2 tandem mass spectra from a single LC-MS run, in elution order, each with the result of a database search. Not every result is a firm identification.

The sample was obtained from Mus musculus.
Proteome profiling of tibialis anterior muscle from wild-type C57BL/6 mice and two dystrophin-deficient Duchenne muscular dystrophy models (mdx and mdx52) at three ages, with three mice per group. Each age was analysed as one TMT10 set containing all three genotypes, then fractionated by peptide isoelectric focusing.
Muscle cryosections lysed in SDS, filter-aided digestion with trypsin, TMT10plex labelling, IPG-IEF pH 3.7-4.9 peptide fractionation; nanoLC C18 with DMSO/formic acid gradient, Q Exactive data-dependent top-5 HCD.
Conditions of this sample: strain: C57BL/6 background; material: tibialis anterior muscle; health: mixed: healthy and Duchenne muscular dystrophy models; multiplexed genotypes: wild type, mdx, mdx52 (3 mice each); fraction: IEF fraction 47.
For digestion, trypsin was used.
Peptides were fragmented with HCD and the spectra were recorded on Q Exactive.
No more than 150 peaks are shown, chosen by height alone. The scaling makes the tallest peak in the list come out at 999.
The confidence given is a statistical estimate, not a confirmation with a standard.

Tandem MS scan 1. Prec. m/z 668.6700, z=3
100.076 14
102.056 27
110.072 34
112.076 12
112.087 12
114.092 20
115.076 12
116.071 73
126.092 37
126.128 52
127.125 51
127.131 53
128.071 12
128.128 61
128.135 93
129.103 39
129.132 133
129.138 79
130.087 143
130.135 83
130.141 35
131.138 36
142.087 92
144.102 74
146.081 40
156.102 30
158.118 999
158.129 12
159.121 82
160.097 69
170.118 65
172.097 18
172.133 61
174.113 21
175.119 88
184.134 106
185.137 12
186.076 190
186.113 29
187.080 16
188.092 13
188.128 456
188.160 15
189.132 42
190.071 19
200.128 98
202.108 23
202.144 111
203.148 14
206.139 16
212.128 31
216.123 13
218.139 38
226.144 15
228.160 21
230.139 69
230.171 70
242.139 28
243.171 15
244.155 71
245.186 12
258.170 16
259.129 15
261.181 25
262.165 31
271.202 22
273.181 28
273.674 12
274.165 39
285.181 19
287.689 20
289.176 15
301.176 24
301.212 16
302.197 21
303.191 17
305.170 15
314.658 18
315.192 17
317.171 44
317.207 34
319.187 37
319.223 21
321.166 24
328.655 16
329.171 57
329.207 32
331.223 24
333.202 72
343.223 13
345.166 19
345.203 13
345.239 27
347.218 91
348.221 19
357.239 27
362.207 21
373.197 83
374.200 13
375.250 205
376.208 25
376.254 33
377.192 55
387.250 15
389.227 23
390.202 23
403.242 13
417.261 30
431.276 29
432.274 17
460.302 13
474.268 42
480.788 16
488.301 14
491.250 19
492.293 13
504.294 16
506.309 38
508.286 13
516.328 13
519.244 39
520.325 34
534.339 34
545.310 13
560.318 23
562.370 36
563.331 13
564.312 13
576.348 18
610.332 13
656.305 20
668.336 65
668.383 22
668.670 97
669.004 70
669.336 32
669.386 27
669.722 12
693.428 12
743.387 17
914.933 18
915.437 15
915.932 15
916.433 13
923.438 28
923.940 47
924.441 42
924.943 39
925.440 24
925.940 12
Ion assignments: 175.12: y1, 474.27: y4, 480.79: y6(2+), 545.31: y7(2+), 390.20: b1, 519.24: b2, 656.31: b3, 328.66: b3(2+), 362.21: a1, 491.25: a2, 668.34: precursor(3+), 102.06: imm. E, 110.07: imm. H, 112.09: imm. R-NH3, 230.17: tag ion, 126.13: tag reporter, 127.13: tag reporter, 127.13: tag reporter, 128.13: tag reporter, 128.14: tag reporter, 129.13: tag reporter, 129.14: tag reporter, 130.14: tag reporter, 130.14: tag reporter, 131.14: tag reporter, 668.67: precursor(3+)+i, 669.00: precursor(3+)+2i, 669.34: precursor(3+)+3i
Hits:
1) [TMT6plex]-C[Carbamidomethyl]EHEEEK[TMT6plex]EGLER isolated at M+1: uncertain

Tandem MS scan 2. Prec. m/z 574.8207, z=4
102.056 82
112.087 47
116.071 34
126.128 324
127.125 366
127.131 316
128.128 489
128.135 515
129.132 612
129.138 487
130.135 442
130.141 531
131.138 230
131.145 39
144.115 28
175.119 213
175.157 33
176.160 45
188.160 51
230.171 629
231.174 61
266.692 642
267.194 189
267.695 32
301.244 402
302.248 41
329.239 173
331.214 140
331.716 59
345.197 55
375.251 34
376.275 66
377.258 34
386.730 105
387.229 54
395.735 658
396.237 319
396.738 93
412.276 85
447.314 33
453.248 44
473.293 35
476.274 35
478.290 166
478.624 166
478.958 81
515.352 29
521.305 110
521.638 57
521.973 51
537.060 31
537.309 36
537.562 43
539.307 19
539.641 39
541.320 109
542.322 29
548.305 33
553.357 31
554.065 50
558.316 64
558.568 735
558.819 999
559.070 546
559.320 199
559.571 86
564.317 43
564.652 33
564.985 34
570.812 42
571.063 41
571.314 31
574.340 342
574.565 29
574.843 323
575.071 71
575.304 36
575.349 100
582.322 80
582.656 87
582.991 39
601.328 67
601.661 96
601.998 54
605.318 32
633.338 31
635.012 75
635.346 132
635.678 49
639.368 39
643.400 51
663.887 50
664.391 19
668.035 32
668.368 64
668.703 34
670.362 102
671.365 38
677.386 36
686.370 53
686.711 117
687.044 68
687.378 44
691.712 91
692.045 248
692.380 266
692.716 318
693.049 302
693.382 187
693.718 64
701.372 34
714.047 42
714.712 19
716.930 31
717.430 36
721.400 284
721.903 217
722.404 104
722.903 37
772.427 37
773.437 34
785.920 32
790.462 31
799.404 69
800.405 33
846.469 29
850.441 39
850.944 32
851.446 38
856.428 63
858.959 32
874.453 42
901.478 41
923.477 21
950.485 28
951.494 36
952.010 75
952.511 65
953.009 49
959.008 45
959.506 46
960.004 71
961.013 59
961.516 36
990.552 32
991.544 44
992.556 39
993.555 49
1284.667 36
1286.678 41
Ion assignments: 175.12: y1, 266.69: y2(2+), 331.21: y3(2+), 790.46: y4, 395.74: y4(2+), 453.25: y5(2+), 716.93: y8(2+), 478.29: y8(3+), 521.31: y9(3+), 564.32: y10(3+), 329.24: b1, 476.27: b2, 605.32: b3, 515.35: y2-NH3, 386.73: y4-H2O(2+), 412.28: b2-CH4SO, 541.32: b3-CH4SO, 670.36: b4-CH4SO, 799.40: b5-CH4SO, 856.43: b6-CH4SO, 301.24: a1, 558.57: precursor-CH4SO(4+), 574.57: precursor(4+), 643.40: int. GLK[TMT6plex]D, 102.06: imm. E, 112.09: imm. R-NH3, 230.17: tag ion, 126.13: tag reporter, 127.13: tag reporter, 127.13: tag reporter, 128.13: tag reporter, 128.14: tag reporter, 129.13: tag reporter, 129.14: tag reporter, 130.14: tag reporter, 130.14: tag reporter, 131.14: tag reporter, 131.15: tag reporter, 231.17: tag ion+i, 267.19: y2(2+)+i, 267.70: y2(2+)+2i, 302.25: a1+i, 331.72: y3(2+)+i, 387.23: y4-H2O(2+)+i, 396.24: y4(2+)+i, 396.74: y4(2+)+2i, 478.62: y8(3+)+i, 478.96: y8(3+)+2i, 521.64: y9(3+)+i, 521.97: y9(3+)+2i, 542.32: b3-CH4SO+i, 558.82: precursor-CH4SO(4+)+i, 559.07: precursor-CH4SO(4+)+2i, 559.32: precursor-CH4SO(4+)+3i, 564.65: y10(3+)+i, 564.99: y10(3+)+2i, 671.37: b4-CH4SO+i, 717.43: y8(2+)+i, 800.41: b5-CH4SO+i
Hits:
1) [TMT6plex]-VM[Oxidation]EEEGLK[TMT6plex]DEEK[TMT6plex]R isolated at M+1: secure
PTMs: a TMT 6/10/11-plex tag on the N-terminus, oxidation on M2, a TMT 6/10/11-plex tag on K8 and a TMT 6/10/11-plex tag on K12
Source protein: Serine/threonine-protein kinase 38 (Stk38, Q91VJ4)
Location: 51-63